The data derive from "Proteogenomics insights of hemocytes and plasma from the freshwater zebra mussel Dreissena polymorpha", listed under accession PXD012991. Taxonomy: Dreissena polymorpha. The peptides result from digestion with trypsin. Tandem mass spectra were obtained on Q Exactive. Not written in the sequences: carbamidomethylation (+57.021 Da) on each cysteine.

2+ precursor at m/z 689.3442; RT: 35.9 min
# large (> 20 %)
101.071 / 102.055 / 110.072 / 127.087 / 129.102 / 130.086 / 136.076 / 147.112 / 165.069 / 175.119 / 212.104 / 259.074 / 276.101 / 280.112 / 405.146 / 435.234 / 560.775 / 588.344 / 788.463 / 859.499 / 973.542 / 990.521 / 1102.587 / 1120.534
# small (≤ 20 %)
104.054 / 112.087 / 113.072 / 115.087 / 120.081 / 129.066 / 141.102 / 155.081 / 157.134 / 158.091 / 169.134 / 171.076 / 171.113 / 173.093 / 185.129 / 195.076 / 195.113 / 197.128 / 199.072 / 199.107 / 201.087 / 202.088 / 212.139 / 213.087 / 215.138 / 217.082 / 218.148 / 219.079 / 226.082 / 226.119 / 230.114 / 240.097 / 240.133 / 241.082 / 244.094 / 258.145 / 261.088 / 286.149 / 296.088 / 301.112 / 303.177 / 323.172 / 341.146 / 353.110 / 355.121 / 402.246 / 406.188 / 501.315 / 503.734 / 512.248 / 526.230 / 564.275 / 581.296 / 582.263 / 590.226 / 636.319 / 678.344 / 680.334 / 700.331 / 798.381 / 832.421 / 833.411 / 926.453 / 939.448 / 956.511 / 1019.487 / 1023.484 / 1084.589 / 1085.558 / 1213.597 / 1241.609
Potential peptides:
#1 M[Oxidation]QENAVTSVVQR, 0.99
PTMs: oxidation on M1; Chemical formula: C55H96N18O21S; Calculated mass: 1376.6718 Da; Explained intensity: 39%; Source protein: Sorting nexin (DPMN_010433, A0A9D4RZ85); Stretches of unproven order: M1-Q2, V6-T7
Assignments:
101.071: Q immonium
102.055: E immonium
104.054: M immonium
112.087: R-NH3 immonium
158.091: y1-NH3
175.119: y1
212.104: b2-CH4SO
259.074: b2-NH3
276.101: b2
286.149: y2-NH3
303.177: y2
341.146: b3-CH4SO
402.246: y3
405.146: b3
501.315: y4
526.230: b5-CH4SO
588.344: y5
590.226: b5
680.334: precursor-H2O^2
788.463: y7
859.499: y8
956.511: y9-NH3
973.542: y9
1085.558: y10-NH3
1102.587: y10